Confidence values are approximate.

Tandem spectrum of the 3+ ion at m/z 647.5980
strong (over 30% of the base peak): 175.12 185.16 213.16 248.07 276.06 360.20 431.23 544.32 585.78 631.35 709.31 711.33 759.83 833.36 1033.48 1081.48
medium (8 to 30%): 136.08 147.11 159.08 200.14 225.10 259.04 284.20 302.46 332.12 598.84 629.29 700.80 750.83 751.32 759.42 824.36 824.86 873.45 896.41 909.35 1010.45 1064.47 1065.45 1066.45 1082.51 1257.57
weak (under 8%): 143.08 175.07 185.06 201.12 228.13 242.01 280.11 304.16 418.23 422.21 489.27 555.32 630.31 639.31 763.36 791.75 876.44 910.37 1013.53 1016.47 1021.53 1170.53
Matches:
* DC[+57.0215]FTC[+57.0215]SHC[+57.0215]NQSLAGQR - almost certain
Mods: carbamidomethylation on C2, carbamidomethylation on C5 and carbamidomethylation on C8; Theoretical neutral mass: 1939.7724 Da; Matched intensity: 59%
Marked peaks: 175.12 [y1]; 201.12 [int SL]; 225.10 [int SH]; 248.07 [a2]; 276.06 [b2]; 360.20 [y3]; 431.23 [y4]; 544.32 [y5]; 585.78 [y10 2+]; 629.29 [y11 2+]; 631.35 [y6]; 700.80 [y12-NH3 2+]; 709.31 [y12 2+]; 750.83 [y13-H2O 2+]; 751.32 [y13-NH3 2+]; 759.42 [y7]; 759.83 [y13 2+]; 824.36 [y14-H2O 2+]; 824.86 [y14-NH3 2+]; 833.36 [y14 2+]; 873.45 [y8]; 1016.47 [y9-NH3]; 1033.48 [y9]; 1170.53 [y10]; 1257.57 [y11]
Likely also present: VLANGQGGTFSDK [z=2] - 147.11 [y1]; 213.16 [b2]; 284.20 [b3]; 711.33 [y7]; 896.41 [y9]; 1010.45 [y10]; 1081.48 [y11]

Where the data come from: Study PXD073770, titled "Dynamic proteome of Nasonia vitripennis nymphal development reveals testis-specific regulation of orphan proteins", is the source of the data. Species sampled: Nasonia vitripennis. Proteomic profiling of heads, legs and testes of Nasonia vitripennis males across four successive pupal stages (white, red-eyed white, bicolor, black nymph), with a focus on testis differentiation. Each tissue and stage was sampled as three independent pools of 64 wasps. Cleaved with trypsin. Which instrument? Q Exactive HF.